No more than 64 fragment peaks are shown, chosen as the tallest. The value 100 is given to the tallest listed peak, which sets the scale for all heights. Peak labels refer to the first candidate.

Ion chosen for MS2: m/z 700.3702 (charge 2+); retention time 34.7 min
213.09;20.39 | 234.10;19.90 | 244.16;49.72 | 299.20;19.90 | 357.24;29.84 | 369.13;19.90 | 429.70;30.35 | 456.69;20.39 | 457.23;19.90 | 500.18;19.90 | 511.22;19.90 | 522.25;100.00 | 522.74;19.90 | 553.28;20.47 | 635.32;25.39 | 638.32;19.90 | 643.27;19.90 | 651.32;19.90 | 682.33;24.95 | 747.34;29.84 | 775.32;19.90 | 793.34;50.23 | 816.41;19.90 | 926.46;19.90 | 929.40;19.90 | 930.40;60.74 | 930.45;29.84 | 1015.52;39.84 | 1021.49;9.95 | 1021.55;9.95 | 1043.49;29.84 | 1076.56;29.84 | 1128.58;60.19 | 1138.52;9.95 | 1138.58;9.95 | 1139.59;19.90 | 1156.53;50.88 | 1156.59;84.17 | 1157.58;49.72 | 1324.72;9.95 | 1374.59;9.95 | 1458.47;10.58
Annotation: 244.16 = y2 | 522.25 = b9++ | 775.32 = b7-H2O | 793.34 = b7 | 930.40 = b8 | 1043.49 = b9 | 1128.58 = a10 | 1138.58 = b10-H2O | 1156.59 = b10
Top hit: FRDTDGTHLLPK, 0.85
Modifications: none; Elemental formula: C62H98N18O19; Precursor mass error: +0.2 ppm; Explained intensity: 39%; Bonds covered: 4 of 11; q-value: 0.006; Protein: 6-phosphogluconate dehydrogenase, decarboxylating (GSONMT00001777001, A0A060WX43); Protein positions: 242-253; Measured neutral mass: 1398.726 Da; Order not fixed by the main ion series: F1-T7, P11-K12

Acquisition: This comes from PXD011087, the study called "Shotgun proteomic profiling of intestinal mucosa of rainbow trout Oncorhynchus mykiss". Sample source (organism): Oncorhynchus mykiss. Sample details: material: posterior intestinal mucosa; treatment: Yersinia ruckeri biotype 1 (CSF007-82) bath exposure; time: 3 days post exposure; extract: FASP tryptic digest. Proteins were digested with trypsin. Spectrometer: TripleTOF 5600.